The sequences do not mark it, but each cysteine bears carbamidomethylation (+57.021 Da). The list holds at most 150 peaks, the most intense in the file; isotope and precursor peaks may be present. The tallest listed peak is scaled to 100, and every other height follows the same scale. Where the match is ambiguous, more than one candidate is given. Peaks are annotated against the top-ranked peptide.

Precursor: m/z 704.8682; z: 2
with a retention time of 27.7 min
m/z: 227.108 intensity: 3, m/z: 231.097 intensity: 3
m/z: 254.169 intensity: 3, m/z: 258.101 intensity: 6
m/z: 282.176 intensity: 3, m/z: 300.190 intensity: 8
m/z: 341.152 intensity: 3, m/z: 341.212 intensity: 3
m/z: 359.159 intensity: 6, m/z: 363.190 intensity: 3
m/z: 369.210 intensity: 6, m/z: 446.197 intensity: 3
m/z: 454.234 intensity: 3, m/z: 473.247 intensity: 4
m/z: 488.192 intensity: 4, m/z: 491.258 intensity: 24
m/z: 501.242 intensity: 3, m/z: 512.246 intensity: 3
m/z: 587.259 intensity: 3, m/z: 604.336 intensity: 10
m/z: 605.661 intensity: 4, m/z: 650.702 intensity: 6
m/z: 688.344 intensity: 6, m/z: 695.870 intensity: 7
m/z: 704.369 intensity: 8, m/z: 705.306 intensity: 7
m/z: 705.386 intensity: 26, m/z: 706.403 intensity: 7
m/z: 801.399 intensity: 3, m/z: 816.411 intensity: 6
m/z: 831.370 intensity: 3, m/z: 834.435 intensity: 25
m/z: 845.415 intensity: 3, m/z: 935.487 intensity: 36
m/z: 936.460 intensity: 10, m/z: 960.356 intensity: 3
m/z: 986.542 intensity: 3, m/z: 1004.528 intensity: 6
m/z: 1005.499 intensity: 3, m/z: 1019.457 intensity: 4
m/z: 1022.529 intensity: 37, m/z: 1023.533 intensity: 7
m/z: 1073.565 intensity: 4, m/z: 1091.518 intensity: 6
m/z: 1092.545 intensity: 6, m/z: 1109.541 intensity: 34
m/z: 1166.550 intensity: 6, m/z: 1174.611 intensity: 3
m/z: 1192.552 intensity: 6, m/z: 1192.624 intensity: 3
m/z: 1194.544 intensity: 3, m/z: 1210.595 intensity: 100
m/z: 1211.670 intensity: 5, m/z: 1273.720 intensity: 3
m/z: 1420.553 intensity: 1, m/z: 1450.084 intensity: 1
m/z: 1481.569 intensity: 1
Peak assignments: TE internal = 231.10, b3-H2O = 282.18, b3 = 300.19, b4-H2O = 369.21, y4-H2O = 473.25, y4 = 491.26, y5 = 604.34, prec-H2O++ = 695.87, y7-H2O = 816.41, y7 = 834.44, y8 = 935.49, y9-NH3 = 1005.50, y9 = 1022.53, y9 13C = 1023.53, y10-H2O = 1091.52, y10 = 1109.54, y11 = 1210.60
Putative IDs:
  VVTSSTETLQTSR | 99%
Mods: none | Formula: C57H101N17O24 | Error: +0.9 ppm | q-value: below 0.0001 | Stretches of unproven order: E7-T8, Q10-R13

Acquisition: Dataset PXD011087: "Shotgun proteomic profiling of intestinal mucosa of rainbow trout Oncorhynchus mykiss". Source species: Oncorhynchus mykiss. Recorded for this sample: material: posterior intestinal mucosa; treatment: mock exposure (sterile tryptic soya broth); time: 3 days post exposure; extract: FASP tryptic digest. Digestion enzyme: trypsin. The instrument was TripleTOF 5600.